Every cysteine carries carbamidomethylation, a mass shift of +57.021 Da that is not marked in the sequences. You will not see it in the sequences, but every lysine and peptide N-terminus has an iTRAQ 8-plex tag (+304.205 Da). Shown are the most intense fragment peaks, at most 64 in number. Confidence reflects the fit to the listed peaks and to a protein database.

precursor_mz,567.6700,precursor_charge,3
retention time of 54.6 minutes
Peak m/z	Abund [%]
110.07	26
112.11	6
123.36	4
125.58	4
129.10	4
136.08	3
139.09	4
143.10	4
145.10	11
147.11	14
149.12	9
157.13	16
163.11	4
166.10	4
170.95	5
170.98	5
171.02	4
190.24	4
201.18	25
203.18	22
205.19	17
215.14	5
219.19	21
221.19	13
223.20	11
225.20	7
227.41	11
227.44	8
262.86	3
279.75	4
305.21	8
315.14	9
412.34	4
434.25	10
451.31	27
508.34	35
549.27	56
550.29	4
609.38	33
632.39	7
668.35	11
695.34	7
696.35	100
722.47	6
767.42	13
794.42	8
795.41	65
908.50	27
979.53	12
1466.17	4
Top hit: EDFVLAITGK
Confidence in the match: 0.99
Mass error: -5.2 ppm; Bonds covered: 9 of 9; Precursor neutral mass: 1699.988 Da; Order taken from the database: none
Peaks accounted for: 696.35 -> b(3), 795.41 -> b(4), 549.27 -> b(2), 508.34 -> y(2), 609.38 -> y(3), 451.31 -> y(1), 908.50 -> b(5), 767.42 -> a(4), 979.53 -> b(6), 668.35 -> a(3), 434.25 -> b(1), 305.21 -> cleaved tag, 722.47 -> y(4)

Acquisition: The sample comes from Capra hircus. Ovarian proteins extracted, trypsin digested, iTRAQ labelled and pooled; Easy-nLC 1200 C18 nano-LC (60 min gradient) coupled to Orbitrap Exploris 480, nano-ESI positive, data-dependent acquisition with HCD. Sample conditions: strain: Anhui white goat; material: ovary; itraq mix: prepubertal and pubertal ovaries. Cleaved with trypsin.